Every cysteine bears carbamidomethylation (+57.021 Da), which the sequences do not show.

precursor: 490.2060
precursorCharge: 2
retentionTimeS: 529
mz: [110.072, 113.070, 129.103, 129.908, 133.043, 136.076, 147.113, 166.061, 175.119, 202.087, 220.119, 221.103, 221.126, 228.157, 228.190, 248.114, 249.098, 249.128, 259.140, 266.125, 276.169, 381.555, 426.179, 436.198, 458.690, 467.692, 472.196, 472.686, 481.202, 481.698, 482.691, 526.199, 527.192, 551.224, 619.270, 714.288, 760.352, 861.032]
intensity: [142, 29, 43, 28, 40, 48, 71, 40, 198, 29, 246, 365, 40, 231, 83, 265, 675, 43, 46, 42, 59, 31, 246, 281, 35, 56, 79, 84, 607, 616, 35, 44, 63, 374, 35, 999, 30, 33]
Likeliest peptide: QHYDCTR
Confidence: almost certain
Also possible: none close
Formula: C39H58N14O14S; Calculated monoisotopic mass: 978.3978 Da; Precursor mass error: -0.3 ppm; Backbone bonds with an ion: 6 of 6; Protein: Fibronectin type-II domain-containing protein (LOC100070087, A0A3Q2HNU3); Residues: 54-60; Species: Equus caballus; Neutral mass: 978.397 Da; Stretches of unproven order: none
What each peak is: imm(H) (110.072), imm(C(cam)) (133.043), imm(Y) (136.076), y1 (175.119), b2-H2O (248.114), b2-NH3 (249.098), y2-NH3 (259.140), b2 (266.125), y2 (276.169), y6++ (426.179), y3 (436.198), prec-H2O++ (481.202), prec-NH3++ (481.698), b4-NH3 (527.192), y4 (551.224), y5 (714.288)

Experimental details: The biological source of the sample is Equus caballus. Experimental condition: material: spermatozoa (semen pellet). Digestion protease: trypsin. Instrument: Q Exactive HF; fragmentation: HCD.